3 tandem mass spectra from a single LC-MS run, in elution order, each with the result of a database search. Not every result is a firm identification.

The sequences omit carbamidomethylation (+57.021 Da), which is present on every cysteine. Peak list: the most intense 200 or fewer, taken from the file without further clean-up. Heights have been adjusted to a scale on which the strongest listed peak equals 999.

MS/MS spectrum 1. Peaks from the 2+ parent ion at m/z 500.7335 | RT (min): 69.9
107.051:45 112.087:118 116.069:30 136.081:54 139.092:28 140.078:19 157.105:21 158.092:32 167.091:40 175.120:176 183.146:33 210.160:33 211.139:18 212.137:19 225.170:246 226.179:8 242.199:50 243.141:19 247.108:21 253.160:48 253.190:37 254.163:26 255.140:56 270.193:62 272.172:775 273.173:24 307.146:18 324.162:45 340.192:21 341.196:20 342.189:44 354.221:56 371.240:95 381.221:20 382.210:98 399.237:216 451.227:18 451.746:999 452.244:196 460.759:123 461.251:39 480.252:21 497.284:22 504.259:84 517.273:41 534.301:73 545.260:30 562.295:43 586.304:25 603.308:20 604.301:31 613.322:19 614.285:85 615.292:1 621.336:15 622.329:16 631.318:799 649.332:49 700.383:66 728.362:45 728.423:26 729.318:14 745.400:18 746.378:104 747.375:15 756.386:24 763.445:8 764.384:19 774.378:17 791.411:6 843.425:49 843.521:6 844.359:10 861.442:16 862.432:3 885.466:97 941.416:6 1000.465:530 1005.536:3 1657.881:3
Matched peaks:
175.120  y1 +R
272.172  y2 +P
844.359  y6
270.193  b2 +RL
399.237  b3 +E
562.295  b4 +Y
158.092  y1-NH3
254.163  y2-H2O
504.259  y4-H3PO4
746.378  y6-H3PO4
381.221  b3-H2O
382.210  b3-NH3
631.318  b5-H3PO4
242.199  a2
371.240  a3
534.301  a4
451.746  precursor-H3PO4^2
1000.465  precursor
112.087  immonium R-NH3
273.173  y2+i
452.244  precursor-H3PO4^2+i
747.375  y6-H3PO4+i
Peptide: RLEYS(ph)PR
Probability: 99%
Runners-up: nothing close
Modified residues: phosphorylation on S5 | Stretches of unproven order: none

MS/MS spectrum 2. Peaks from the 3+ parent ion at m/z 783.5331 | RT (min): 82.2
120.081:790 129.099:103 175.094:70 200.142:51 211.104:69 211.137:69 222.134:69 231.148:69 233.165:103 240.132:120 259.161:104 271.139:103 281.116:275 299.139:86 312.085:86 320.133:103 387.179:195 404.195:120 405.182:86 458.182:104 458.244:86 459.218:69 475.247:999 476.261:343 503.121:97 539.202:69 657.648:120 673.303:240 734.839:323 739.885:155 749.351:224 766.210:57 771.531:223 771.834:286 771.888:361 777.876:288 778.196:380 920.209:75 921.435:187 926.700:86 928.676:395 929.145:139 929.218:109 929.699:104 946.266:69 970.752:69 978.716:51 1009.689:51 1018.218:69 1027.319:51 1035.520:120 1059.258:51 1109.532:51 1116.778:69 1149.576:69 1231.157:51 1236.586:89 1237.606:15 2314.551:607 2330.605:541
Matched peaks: no ion series assigned
Peptide: unknown

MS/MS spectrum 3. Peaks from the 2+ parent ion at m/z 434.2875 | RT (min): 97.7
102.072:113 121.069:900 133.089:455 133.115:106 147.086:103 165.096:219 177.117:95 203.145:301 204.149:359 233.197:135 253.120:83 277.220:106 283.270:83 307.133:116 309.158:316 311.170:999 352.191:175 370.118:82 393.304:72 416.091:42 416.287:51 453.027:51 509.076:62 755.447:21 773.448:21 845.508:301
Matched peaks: no ion series assigned
Peptide: unknown

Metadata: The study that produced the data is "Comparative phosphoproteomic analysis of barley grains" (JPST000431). Experimental condition: organism: Hordeum vulgare; material: seed embryo; extract: phosphopeptide enrichment (HAMMOC). The protease here was trypsin. The spectra were recorded on TripleTOF 5600.